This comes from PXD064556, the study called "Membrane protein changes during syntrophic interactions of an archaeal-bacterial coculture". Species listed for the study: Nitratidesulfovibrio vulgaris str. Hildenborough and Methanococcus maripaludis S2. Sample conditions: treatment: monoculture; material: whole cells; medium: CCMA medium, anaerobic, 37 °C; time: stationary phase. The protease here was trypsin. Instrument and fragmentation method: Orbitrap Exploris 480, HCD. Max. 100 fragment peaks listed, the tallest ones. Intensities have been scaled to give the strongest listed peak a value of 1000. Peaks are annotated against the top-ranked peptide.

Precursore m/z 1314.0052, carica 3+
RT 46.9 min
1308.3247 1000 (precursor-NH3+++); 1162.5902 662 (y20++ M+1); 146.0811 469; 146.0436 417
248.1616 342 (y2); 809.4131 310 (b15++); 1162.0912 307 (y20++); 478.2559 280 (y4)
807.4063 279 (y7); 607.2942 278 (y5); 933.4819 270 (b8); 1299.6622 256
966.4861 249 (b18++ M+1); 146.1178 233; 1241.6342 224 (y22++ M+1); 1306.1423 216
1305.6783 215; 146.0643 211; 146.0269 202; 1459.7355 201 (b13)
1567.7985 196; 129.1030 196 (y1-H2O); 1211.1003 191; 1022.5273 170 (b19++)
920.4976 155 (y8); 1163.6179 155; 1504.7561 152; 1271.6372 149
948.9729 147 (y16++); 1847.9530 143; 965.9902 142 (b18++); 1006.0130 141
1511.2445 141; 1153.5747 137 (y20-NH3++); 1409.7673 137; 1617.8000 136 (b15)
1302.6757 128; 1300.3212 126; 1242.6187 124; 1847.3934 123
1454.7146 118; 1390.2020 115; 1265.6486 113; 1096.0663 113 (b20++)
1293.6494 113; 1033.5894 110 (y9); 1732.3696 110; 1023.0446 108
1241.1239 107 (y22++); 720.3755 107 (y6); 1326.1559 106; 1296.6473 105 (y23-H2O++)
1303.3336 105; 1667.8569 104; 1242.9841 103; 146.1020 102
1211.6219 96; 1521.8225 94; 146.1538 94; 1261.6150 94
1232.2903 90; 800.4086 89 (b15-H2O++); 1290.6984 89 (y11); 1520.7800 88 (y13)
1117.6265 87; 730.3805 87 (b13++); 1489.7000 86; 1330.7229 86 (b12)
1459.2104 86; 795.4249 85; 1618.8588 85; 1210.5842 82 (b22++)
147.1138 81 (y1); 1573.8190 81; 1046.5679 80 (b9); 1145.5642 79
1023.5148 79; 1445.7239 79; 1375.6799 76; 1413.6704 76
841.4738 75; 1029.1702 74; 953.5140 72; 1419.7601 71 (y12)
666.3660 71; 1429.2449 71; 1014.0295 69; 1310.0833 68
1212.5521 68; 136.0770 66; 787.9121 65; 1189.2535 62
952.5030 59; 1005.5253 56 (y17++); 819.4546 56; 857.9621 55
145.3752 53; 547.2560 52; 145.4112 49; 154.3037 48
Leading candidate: KSGFERLDIANVEGTPSEIFNDTEKELLSIETETK, 99%
Chemical formula: C171H275N43O63
Calculated mass: 3938.9637 Da
Precursor mass error: +7.6 ppm
Share of listed intensity explained: 47%
Bonds covered: 19 of 34
Organism: Methanococcus maripaludis
Neutral mass: 3938.994 Da
Residues the ladder does not order: K1-D8, A10-V12, G14-T15, P16-E18, N21-D22, K25-E26, T32-E33